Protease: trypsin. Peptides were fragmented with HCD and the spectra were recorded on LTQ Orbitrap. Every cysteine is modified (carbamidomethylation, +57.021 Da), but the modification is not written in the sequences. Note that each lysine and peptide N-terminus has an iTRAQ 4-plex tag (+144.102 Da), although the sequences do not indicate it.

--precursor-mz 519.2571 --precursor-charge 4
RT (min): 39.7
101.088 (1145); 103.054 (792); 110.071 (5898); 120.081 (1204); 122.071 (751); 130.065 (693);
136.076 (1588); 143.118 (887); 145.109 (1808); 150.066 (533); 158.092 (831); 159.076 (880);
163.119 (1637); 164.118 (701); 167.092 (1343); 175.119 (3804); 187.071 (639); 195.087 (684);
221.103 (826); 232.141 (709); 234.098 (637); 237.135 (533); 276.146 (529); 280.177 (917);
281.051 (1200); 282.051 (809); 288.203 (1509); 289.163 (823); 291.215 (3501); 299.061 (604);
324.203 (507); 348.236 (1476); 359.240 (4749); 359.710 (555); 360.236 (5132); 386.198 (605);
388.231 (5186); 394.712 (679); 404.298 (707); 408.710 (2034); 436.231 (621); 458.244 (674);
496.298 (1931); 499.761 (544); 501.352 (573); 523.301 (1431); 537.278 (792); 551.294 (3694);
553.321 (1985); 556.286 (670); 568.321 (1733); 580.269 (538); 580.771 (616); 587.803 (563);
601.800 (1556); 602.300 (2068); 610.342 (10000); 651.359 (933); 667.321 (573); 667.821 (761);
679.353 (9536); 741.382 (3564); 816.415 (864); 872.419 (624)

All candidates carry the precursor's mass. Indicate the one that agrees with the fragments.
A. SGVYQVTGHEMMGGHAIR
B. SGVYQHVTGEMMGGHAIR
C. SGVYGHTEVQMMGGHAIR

Answer: B
Matches among the b and y ions: 16 for A, 20 for B and 14 for C.

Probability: 0.99
Fragment assignments: 110.071 imm(H), 136.076 imm(Y), 145.109 whole tag, 158.092 y1-17, 159.076 int TG, 167.092 int GH-28, 175.119 y1, 187.071 int GE, 195.087 int GH, 232.141 b1, 237.135 int HV, 288.203 y2, 289.163 b2, 359.240 y3, 360.236 a3, 388.231 b3, 408.710 b6^2, 458.244 b7^2, 496.298 y4, 499.761 b8-18^2, 523.301 a4, 537.278 b9^2, 551.294 b4, 553.321 y5, 580.269 y11^2, 580.771 y11^2 M+1, 601.800 b10^2, 602.300 b10^2 M+1, 610.342 y6, 651.359 a5, 667.321 b11^2, 667.821 b11^2 M+1, 679.353 b5, 741.382 y7, 816.415 b6, 872.419 y8